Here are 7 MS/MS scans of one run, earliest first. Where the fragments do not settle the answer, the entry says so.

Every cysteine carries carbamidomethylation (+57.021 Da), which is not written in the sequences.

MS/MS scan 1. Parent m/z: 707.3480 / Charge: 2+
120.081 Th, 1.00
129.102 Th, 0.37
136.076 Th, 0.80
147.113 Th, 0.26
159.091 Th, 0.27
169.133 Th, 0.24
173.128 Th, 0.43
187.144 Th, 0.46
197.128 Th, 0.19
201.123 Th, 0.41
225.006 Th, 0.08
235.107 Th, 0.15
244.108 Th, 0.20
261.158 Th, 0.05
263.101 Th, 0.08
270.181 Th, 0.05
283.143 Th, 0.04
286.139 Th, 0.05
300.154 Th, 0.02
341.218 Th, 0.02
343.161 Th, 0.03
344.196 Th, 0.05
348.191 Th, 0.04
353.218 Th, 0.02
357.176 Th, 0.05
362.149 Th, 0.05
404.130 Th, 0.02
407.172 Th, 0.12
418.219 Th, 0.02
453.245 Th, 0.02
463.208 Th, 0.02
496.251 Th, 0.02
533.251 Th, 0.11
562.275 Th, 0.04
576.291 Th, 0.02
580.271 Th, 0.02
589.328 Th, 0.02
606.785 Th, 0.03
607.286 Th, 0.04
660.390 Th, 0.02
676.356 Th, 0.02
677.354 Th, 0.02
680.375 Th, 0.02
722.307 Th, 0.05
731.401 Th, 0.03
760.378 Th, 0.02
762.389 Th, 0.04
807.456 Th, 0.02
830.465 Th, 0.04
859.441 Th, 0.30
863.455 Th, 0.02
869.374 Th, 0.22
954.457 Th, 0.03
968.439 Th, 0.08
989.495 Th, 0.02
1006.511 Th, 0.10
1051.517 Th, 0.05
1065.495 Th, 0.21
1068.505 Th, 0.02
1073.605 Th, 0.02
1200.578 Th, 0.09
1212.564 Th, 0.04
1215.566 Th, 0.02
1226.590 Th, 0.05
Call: SIFPVFCVCAGR via the M+1 peak
Reliability: confident
PTMs: only the fixed ones | Calculated mass: 1411.6741 Da | Bond coverage: 7 of 11
Fragment ions:
| m/z | ion |
|---|---|
| 463.208 | y4 |
| 562.275 | y5 |
| 722.307 | y6 |
| 869.374 | y7 |
| 968.439 | y8 |
| 1065.495 | y9 |
| 533.251 | y9 2+ |
| 1212.564 | y10 |
| 606.785 | y10 2+ |
| 201.123 | b2 |
| 348.191 | b3 |
| 173.128 | a2 |
| 344.196 | int FPV |
| 407.172 | int VFC |
| 120.081 | immonium F |
| 607.286 | y10 2+ 13C |

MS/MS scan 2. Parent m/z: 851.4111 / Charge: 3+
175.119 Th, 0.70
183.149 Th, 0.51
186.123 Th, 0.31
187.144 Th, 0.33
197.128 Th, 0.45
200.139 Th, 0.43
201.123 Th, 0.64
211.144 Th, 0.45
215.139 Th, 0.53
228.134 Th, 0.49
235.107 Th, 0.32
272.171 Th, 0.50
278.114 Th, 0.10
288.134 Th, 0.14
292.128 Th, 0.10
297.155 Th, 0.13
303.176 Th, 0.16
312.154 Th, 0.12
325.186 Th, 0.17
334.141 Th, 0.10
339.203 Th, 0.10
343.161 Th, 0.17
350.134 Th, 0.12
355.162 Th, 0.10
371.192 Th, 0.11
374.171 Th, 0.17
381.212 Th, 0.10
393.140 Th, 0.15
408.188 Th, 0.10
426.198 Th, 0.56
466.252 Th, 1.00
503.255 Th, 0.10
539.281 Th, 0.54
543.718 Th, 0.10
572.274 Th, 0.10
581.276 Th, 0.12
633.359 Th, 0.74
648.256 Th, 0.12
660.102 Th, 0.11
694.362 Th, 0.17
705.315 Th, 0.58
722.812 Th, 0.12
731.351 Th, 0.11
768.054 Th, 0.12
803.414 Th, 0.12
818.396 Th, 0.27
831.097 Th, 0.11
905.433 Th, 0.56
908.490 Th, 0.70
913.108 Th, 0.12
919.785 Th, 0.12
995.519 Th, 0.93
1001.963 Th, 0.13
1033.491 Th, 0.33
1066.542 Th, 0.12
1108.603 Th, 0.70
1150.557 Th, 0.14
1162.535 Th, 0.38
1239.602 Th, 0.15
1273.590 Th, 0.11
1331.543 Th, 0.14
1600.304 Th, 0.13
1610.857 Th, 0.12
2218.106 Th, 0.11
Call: GKQ(+0.98)QEEENEGSNILSGFAPEFLK
Reliability: tentative
Other candidates: GKQQ(+0.98)EEENEGSNILSGFAPEFLK (doubtful); GKQQEEENEGSN(+0.98)ILSGFAPEFLK (doubtful); GKQQEEEN(+0.98)EGSNILSGFAPEFLK (doubtful)
Fragment ions, taking the likeliest candidate:
| m/z | ion |
|---|---|
| 633.359 | y5 |
| 908.490 | y8 |
| 995.519 | y9 |
| 1108.603 | y10 |
| 186.123 | b2 |
| 1331.543 | b12 |
| 722.812 | b13 2+ |
| 297.155 | b3-H2O |
| 426.198 | b4-NH3 |
| 292.128 | int SGF |
| 374.171 | int PEF |

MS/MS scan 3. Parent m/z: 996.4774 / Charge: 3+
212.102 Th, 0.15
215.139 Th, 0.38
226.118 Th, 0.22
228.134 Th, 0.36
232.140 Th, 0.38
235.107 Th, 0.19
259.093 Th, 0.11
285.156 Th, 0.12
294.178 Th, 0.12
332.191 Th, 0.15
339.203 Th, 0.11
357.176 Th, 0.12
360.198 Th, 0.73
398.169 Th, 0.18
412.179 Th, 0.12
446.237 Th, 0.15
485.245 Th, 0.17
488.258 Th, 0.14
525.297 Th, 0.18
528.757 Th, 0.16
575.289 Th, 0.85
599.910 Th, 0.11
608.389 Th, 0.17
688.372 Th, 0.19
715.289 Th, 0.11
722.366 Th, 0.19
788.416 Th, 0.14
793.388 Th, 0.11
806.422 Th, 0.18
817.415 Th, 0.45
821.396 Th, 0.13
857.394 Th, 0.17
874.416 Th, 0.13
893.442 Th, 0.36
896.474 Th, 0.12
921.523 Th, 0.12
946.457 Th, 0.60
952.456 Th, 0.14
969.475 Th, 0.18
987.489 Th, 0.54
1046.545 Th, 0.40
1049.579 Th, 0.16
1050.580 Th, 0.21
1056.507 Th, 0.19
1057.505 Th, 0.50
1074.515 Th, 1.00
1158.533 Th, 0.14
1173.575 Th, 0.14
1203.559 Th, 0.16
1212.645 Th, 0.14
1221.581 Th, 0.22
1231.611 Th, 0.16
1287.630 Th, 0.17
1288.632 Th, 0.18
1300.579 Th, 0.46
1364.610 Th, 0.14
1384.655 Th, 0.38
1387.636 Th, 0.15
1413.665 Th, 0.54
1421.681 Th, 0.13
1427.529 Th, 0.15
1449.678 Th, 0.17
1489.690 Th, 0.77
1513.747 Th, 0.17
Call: LGNVM(+15.99)NQTIYAYISDGGVQEEISQGAGR via the M+1 peak
Reliability: confident
PTMs: oxidation on M5 | Calculated mass: 2985.4138 Da | Bond coverage: 16 of 27
Fragment ions:
| m/z | ion |
|---|---|
| 232.140 | y2 |
| 360.198 | y4 |
| 488.258 | y5 |
| 575.289 | y6 |
| 688.372 | y7 |
| 817.415 | y8 |
| 946.457 | y9 |
| 1074.515 | y10 |
| 1173.575 | y11 |
| 1287.630 | y13 |
| 1489.690 | y15 |
| 285.156 | b3 |
| 874.416 | b8 |
| 987.489 | b9 |
| 1221.581 | b11 |
| 1384.655 | b12 |
| 1056.507 | y10-H2O |
| 528.757 | y10-H2O 2+ |
| 969.475 | b9-H2O |
| 215.139 | int TI |
| 228.134 | int VQ |
| 235.107 | int YA |
| 259.093 | int EE |
| 357.176 | int VQE |
| 398.169 | int YAY |
| 1057.505 | y10-H2O 13C |
| 1288.632 | y13 13C |

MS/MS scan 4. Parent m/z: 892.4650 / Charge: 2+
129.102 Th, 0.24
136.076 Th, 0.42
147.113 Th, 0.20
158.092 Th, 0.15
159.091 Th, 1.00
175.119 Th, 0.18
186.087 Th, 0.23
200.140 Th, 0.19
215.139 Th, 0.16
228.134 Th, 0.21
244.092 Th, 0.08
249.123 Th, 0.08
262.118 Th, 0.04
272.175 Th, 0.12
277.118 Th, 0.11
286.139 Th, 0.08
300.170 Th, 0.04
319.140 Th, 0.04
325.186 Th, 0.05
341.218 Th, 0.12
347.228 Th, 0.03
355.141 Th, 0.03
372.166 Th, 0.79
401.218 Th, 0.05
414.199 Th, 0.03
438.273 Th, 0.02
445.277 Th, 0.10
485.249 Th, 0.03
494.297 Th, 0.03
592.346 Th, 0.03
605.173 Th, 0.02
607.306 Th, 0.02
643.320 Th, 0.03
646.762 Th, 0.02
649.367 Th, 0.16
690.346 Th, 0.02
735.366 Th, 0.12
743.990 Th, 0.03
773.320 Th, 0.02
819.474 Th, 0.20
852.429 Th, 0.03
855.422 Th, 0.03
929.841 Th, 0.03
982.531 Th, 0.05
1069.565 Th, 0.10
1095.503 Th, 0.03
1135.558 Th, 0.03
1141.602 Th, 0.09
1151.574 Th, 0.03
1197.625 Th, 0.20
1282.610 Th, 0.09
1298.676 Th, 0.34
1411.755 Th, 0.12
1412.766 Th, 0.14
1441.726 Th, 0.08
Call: NAWITGASYGIGFNIAK via the M+1 peak
Reliability: confident
PTMs: none | Calculated mass: 1781.9101 Da | Bond coverage: 12 of 16
Fragment ions:
| m/z | ion |
|---|---|
| 147.113 | y1 |
| 445.277 | y4 |
| 592.346 | y5 |
| 649.367 | y6 |
| 819.474 | y8 |
| 982.531 | y9 |
| 1069.565 | y10 |
| 1197.625 | y12 |
| 1298.676 | y13 |
| 1411.755 | y14 |
| 186.087 | b2 |
| 372.166 | b3 |
| 485.249 | b4 |
| 643.320 | b6 |
| 129.102 | y1-H2O |
| 200.140 | y2-H2O |
| 355.141 | b3-NH3 |
| 158.092 | a2 |
| 215.139 | int IT |
| 228.134 | int NI |
| 262.118 | int FN |
| 272.175 | int WI-CO |
| 300.170 | int WI |
| 319.140 | int GFN |
| 401.218 | int WIT |
| 136.076 | immonium Y |
| 159.091 | immonium W |
| 1412.766 | y14 13C |

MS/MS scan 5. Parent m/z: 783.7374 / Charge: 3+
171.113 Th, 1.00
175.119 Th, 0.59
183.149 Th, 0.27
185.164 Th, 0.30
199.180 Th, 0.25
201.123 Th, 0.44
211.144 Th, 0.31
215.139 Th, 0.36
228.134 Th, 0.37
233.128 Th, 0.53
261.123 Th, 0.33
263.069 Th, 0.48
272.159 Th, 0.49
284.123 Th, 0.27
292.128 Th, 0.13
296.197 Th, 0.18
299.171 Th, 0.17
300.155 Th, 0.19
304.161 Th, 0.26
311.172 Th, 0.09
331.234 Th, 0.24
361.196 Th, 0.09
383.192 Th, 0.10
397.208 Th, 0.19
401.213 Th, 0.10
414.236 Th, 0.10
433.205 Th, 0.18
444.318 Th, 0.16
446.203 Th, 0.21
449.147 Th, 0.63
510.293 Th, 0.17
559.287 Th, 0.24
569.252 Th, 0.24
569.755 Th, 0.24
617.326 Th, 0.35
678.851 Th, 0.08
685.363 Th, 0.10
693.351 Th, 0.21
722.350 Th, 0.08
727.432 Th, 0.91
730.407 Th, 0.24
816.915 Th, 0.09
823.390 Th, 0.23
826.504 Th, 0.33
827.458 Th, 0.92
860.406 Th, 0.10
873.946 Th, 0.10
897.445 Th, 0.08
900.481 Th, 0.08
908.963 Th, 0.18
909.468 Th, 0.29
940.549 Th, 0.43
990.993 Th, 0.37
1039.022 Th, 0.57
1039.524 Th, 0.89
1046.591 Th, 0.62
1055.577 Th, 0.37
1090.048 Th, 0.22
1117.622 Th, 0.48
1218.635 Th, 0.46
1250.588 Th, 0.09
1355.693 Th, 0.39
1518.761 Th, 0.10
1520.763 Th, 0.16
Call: GITPYANLYHYDLPLALEER via the M+1 peak
Reliability: fairly confident
Other candidates: GITPYAN(+0.98)LYHYDLPLALEER (doubtful)
PTMs: none | Calculated mass: 2347.1848 Da | Bond coverage: 14 of 19
Fragment ions, taking the likeliest candidate:
| m/z | ion |
|---|---|
| 175.119 | y1 |
| 304.161 | y2 |
| 433.205 | y3 |
| 617.326 | y5 |
| 730.407 | y6 |
| 827.458 | y7 |
| 414.236 | y7 2+ |
| 940.549 | y8 |
| 1055.577 | y9 |
| 1218.635 | y10 |
| 1355.693 | y11 |
| 1518.761 | y12 |
| 908.963 | y15 2+ |
| 1039.022 | y17 2+ |
| 171.113 | b2 |
| 272.159 | b3 |
| 299.171 | int ANL |
| 446.203 | int PYAN |
| 559.287 | int PYANL |
| 722.350 | int PYANLY |
| 909.468 | y15 2+ 13C |
| 1039.524 | y17 2+ 13C |

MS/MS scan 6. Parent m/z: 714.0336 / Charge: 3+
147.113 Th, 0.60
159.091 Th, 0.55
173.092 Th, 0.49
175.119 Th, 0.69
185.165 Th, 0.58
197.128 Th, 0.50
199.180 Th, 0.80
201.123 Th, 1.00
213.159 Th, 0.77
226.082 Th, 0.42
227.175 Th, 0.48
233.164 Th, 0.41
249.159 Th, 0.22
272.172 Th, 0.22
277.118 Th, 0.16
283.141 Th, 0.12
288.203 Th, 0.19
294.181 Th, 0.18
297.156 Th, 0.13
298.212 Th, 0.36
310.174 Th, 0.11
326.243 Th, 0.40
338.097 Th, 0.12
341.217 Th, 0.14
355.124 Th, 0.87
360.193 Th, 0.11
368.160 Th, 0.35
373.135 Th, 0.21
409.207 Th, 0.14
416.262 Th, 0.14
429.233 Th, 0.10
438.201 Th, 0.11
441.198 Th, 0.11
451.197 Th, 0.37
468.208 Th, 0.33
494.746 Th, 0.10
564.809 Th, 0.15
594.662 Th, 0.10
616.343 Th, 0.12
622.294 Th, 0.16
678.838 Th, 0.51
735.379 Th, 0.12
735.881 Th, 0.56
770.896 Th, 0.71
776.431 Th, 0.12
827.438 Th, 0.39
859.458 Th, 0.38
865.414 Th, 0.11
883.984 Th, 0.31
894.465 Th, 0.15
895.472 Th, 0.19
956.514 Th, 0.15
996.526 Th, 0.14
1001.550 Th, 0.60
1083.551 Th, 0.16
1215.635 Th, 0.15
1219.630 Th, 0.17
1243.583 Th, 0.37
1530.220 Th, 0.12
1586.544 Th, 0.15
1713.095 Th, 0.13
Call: ENELLALLCSHSNEILQR via the M+1 peak
Reliability: confident
PTMs: only the fixed ones | Calculated mass: 2138.0790 Da | Bond coverage: 11 of 17
Fragment ions:
| m/z | ion |
|---|---|
| 175.119 | y1 |
| 416.262 | y3 |
| 859.458 | y7 |
| 996.526 | y8 |
| 1083.551 | y9 |
| 1243.583 | y10 |
| 622.294 | y10 2+ |
| 678.838 | y11 2+ |
| 735.379 | y12 2+ |
| 770.896 | y13 2+ |
| 827.438 | y14 2+ |
| 883.984 | y15 2+ |
| 373.135 | b3 |
| 226.082 | b2-H2O |
| 355.124 | b3-H2O |
| 468.208 | b4-H2O |
| 298.212 | int LLA |
| 735.881 | y12 2+ 13C |

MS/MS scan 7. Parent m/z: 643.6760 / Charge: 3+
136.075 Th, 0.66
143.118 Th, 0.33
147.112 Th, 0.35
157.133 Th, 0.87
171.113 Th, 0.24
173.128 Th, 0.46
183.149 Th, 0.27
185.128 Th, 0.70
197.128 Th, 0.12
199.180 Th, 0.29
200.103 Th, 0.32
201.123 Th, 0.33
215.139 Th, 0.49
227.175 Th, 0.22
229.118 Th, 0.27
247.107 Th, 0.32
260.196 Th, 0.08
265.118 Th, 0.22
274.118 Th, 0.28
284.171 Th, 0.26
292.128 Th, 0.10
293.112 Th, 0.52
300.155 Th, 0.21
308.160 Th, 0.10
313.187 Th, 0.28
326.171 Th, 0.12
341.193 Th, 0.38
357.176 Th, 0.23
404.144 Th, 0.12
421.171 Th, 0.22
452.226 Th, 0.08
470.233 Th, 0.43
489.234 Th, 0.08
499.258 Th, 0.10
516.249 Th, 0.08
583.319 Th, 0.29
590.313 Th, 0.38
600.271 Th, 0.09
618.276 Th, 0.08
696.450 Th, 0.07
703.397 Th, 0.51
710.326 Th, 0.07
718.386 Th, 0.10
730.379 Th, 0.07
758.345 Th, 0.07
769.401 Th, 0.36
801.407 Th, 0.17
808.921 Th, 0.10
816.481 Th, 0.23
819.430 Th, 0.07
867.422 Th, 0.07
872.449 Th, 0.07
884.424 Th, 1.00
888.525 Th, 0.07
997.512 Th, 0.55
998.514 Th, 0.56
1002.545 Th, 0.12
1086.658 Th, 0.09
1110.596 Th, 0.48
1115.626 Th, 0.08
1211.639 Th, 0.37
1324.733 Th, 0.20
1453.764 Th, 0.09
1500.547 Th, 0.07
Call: LAQYELTLLDWIEGHK
Reliability: leaning
Fragment ions:
| m/z | ion |
|---|---|
| 147.112 | y1 |
| 284.171 | y2 |
| 341.193 | y3 |
| 470.233 | y4 |
| 583.319 | y5 |
| 769.401 | y6 |
| 884.424 | y7 |
| 997.512 | y8 |
| 499.258 | y8 2+ |
| 1110.596 | y9 |
| 1211.639 | y10 |
| 1324.733 | y11 |
| 1453.764 | y12 |
| 808.921 | y13 2+ |
| 185.128 | b2 |
| 313.187 | b3 |
| 819.430 | b7 |
| 452.226 | y4-H2O |
| 801.407 | b7-H2O |
| 157.133 | a2 |
| 197.128 | int LT-H2O |
| 199.180 | int LL-CO |
| 200.103 | int AQ |
| 201.123 | int LD-CO |
| 215.139 | int LT |
| 227.175 | int LL |
| 229.118 | int LD |
| 265.118 | int YE-CO |
| 292.128 | int QY |
| 293.112 | int YE |
| 300.155 | int IEG |
| 421.171 | int QYE |
| 136.075 | immonium Y |
| 998.514 | y8 13C |

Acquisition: The proteins were cleaved with trypsin. The spectra were recorded on Q Exactive HF.